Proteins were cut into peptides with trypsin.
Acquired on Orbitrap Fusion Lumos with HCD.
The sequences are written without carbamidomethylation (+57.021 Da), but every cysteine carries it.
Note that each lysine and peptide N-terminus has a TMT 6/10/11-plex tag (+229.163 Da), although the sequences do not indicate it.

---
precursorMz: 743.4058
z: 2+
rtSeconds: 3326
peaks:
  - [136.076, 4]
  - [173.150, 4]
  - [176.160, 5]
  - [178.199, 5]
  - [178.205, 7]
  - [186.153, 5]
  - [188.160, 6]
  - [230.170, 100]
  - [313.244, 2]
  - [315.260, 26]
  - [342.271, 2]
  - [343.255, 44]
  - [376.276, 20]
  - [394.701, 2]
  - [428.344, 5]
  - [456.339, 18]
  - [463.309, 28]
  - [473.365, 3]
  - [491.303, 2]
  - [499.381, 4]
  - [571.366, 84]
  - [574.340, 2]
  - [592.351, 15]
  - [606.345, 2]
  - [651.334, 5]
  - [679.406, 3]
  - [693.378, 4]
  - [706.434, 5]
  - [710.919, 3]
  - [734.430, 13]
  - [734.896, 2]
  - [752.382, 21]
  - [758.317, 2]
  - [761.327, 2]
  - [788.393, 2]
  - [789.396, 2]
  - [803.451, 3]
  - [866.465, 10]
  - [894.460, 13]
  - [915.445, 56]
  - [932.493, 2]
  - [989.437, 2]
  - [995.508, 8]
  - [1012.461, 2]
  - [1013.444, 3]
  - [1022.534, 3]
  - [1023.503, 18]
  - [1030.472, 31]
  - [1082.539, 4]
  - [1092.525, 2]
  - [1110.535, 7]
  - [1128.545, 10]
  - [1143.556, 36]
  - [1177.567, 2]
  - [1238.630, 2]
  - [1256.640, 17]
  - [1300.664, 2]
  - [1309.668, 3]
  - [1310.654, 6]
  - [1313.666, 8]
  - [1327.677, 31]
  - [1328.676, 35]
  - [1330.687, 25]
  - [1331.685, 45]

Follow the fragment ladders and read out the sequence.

The neutral mass of the precursor (m/z 743.4058, 2+) is 1484.797 Da.

y series, read from the C-terminus, beginning at water plus a proton (19.018):
y1 376.276: +357.258 = K(+229.16)
y2 463.309: +87.033 = S
y3 592.351: +129.042 = E
y4 752.382: +160.031 = C(+57.02)
y5 915.445: +163.063 = Y
y6 1030.472: +115.027 = D
y7 1143.556: +113.084 = L/I
Subtracting the last y ion from MH+: 342.25 = L/I with the terminal +229.16

In the b series, reading runs from the N-terminus and begins at a proton (1.007):
b1 343.255: +342.248 = L/I with the terminal +229.16
b2 456.339: +113.084 = L/I
b3 571.366: +115.027 = D
b4 734.430: +163.064 = Y
b5 894.460: +160.030 = C(+57.02)
b6 1023.503: +129.043 = E
b7 1110.535: +87.032 = S
Gap between the last b ion and the whole peptide (MH+, less water): 357.26 = K(+229.16)

Matched peptide: LLDYCESK. Calculated mass: 1484.795 Da. The masses do not tell L from I, so that choice is not read from the ladders.

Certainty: confident, 99%
Fragment annotation:
376.28: y1
463.31: y2
592.35: y3
752.38: y4
915.45: y5
1030.47: y6
1143.56: y7
343.26: b1
456.34: b2
571.37: b3
734.43: b4
894.46: b5
1023.50: b6
1110.54: b7
574.34: y3-H2O
1012.46: y6-H2O
1013.44: y6-NH3
1092.53: b7-H2O
315.26: a1
428.34: a2
706.43: a4
866.47: a5
995.51: a6
1082.54: a7
734.90: prec-NH3 2+
136.08: imm Y
230.17: intact tag